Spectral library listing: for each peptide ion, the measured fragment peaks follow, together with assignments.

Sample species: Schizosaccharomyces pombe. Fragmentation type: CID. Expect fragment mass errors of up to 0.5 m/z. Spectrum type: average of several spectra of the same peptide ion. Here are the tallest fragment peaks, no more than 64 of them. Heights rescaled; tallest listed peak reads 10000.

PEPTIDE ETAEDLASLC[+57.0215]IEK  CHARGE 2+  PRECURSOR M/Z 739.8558
- 389.3 (1339) y3
- 464.6 (933)
- 510.3 (896)
- 528.1 (3359) b5-H2O
- 549.4 (10000) y4
- 605.6 (846)
- 613.6 (799)
- 615.0 (2015)
- 615.6 (2494)
- 617.3 (2314)
- 618.1 (1339)
- 623.0 (1525)
- 624.7 (802)
- 628.6 (1047)
- 631.5 (881)
- 641.2 (3247) b6-H2O
- 645.2 (1074)
- 648.9 (961)
- 659.3 (2051) b6
- 662.3 (3140) y5
- 675.7 (1003) y12^2
- 686.5 (2048)
- 687.4 (1462)
- 691.0 (1179)
- 694.8 (1740)
- 697.3 (1077)
- 698.5 (896)
- 699.6 (1310)
- 704.0 (2632)
- 705.8 (973)
- 709.4 (916)
- 712.3 (5479) b7-H2O
- 713.4 (2693) b7-H2O isotope
- 714.5 (795)
- 716.4 (1210)
- 717.4 (1779)
- 718.7 (1150)
- 719.1 (964)
- 720.6 (1973)
- 722.2 (4199)
- 722.7 (1661)
- 725.7 (1746)
- 727.8 (2172)
- 729.6 (851)
- 730.4 (4954) b7
- 731.2 (3018)
- 749.5 (1753) y6
- 750.5 (806) y6 isotope
- 781.2 (1624)
- 799.4 (941) b8-H2O
- 817.2 (958)
- 820.4 (8765) y7
- 842.4 (985)
- 860.5 (1227)
- 893.0 (906)
- 894.5 (2468)
- 912.6 (2103) b9-H2O
- 930.6 (2003) b9
- 933.6 (2412) y8
- 1048.4 (2656)
- 1072.3 (1204)
- 1090.5 (1088) b10
- 1248.8 (904) y11
- 1332.8 (1175) b12 or y12-NH3
Estimated probability: 0.99

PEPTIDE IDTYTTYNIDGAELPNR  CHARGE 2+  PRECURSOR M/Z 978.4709
- 386.2 (8901) y3
- 387.3 (970) y3 isotope
- 499.3 (8154) y4
- 500.4 (1147) y4 isotope
- 576.3 (762) b5-H2O
- 628.4 (4424) y5
- 629.5 (815) y5 isotope
- 659.4 (826)
- 677.2 (711) b6-H2O
- 699.4 (1339) y6
- 756.4 (5581) y7
- 757.5 (1221) y7 isotope
- 822.4 (1188)
- 840.4 (1718) b7-H2O
- 855.6 (1310)
- 858.4 (1288) b7
- 864.5 (941) y15^2
- 871.4 (10000) y8
- 872.5 (1880) y8 isotope
- 926.4 (737)
- 936.3 (780)
- 937.4 (844)
- 943.5 (1337)
- 947.4 (934)
- 951.9 (1004)
- 954.4 (904) b8-H2O
- 955.4 (1042) b8-NH3
- 960.3 (6030)
- 961.4 (2285)
- 969.2 (880)
- 1049.4 (955)
- 1050.5 (853)
- 1067.4 (1774) b9-H2O
- 1068.4 (929) b9-H2O isotope
- 1085.4 (2981) b9
- 1086.6 (1024) b9 isotope
- 1098.5 (7749) y10
- 1099.6 (2201) y10 isotope
- 1200.5 (2252) b10
- 1201.5 (1095) b10 isotope
- 1261.6 (4236) y11
- 1262.6 (1641) y11 isotope
- 1310.5 (1281) b12-H2O
- 1311.6 (1047) b12-H2O isotope
- 1328.6 (1952) b12
- 1329.5 (1062) b12 isotope
- 1362.6 (3240) y12
- 1363.6 (1212) y12 isotope
- 1421.4 (862)
- 1422.6 (738)
- 1439.6 (2527) b13-H2O
- 1440.5 (2001) b13-H2O isotope
- 1457.5 (5781) b13
- 1458.6 (2303) b13 isotope
- 1463.6 (2622) y13
- 1464.6 (1109) y13 isotope
- 1534.6 (1512)
- 1535.6 (1469)
- 1552.6 (4714) b14-H2O
- 1553.5 (3391) b14-H2O isotope
- 1554.6 (793)
- 1570.6 (8833) b14
- 1571.7 (4194) b14 isotope
- 1781.6 (757) b16
Estimated probability: 0.99